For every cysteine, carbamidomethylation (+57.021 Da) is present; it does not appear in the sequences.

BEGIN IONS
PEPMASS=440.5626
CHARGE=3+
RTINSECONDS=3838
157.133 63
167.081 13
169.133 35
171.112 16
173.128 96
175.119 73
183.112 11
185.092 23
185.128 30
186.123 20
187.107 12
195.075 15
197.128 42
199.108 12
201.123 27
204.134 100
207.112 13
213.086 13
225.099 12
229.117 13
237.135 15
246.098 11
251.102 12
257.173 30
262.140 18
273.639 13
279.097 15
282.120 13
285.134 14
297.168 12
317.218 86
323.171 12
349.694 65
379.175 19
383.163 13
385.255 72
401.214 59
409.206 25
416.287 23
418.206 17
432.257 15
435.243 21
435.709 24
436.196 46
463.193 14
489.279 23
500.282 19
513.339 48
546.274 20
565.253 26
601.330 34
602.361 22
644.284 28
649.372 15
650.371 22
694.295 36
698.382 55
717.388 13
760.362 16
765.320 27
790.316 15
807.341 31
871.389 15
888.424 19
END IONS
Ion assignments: [(204.134, "y2"), (317.218, "y3"), (416.287, "y4"), (513.339, "y5"), (257.173, "y5^2+"), (807.341, "b7"), (186.123, "y2-H2O"), (187.107, "y2-NH3"), (790.316, "b7-NH3")]
Leading candidate: YGSHTFNPVIGK (probable, 90%)
Elemental formula: C61H90N16O17
Cleavages seen: 4 of 11
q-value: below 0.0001
Protein match: Uncharacterized protein (SPO0504a, V5V0I8)
Neutral mass: 1318.666 Da
Order not fixed by the main ion series: Y1-N7, G11-K12

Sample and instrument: Species in the dataset: Alteromonas macleodii and Ruegeria pomeroyi DSS-3. Recorded for this sample: strain: DSS-3; material: cells; medium: acetate. Protein digestion was performed with trypsin. Run on Orbitrap Fusion.